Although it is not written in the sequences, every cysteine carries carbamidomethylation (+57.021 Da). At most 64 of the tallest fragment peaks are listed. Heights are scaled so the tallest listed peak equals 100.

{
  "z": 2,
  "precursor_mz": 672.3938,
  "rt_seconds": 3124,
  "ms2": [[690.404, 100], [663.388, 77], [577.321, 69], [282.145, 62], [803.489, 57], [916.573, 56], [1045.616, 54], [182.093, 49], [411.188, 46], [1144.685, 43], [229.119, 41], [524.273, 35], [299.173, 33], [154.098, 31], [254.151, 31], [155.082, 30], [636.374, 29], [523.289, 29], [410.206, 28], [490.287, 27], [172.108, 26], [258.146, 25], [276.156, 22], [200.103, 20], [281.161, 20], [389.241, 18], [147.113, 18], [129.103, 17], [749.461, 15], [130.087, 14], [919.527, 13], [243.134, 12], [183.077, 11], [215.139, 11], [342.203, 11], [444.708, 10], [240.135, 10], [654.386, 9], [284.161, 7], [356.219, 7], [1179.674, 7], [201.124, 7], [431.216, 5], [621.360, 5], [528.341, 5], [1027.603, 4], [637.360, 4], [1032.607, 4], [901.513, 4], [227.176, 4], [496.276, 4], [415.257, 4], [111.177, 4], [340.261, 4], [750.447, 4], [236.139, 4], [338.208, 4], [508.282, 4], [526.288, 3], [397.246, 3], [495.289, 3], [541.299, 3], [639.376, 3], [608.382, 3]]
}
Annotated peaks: 147.113 [y1 +K] | 276.156 [y2 +E] | 389.241 [y3 +L] | 490.287 [y4 +T] | 577.321 [y5 +S] | 690.404 [y6 +L] | 803.489 [y7 +L] | 916.573 [y8 +L] | 1045.616 [y9 +E] | 1144.685 [y10 +V] | 200.103 [b2 +QA] | 299.173 [b3 +V] | 541.299 [b5 +EL] | 654.386 [b6 +L] | 129.103 [y1-H2O] | 130.087 [y1-NH3] | 258.146 [y2-H2O] | 1027.603 [y9-H2O] | 182.093 [b2-H2O] | 183.077 [b2-NH3] | 281.161 [b3-H2O] | 282.145 [b3-NH3] | 410.206 [b4-H2O] | 411.188 [b4-NH3] | 523.289 [b5-H2O] | 524.273 [b5-NH3] | 636.374 [b6-H2O] | 637.360 [b6-NH3] | 749.461 [b7-H2O] | 750.447 [b7-NH3] | 1179.674 [b11-H2O] | 172.108 [a2] | 663.388 [prec-H2O²⁺] | 201.124 [internal LS] | 215.139 [internal TL] | 227.176 [internal LL] | 229.119 [internal VE] | 243.134 [internal EL] | 338.208 [internal ELL-H2O] | 340.261 [internal LLL] | 342.203 [internal VEL] | 356.219 [internal ELL] | 415.257 [internal LLST] | 431.216 [internal STLE]
Possible sequences:
1. QAVELLLSTLEK | 99%
PTMs: none | Molecular formula: C60H106N14O20 | Error: +1.7 ppm | Explained intensity: 86% | Organism: Homo sapiens

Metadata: Sampled organism(s): Homo sapiens. Fragmentation type: HCD.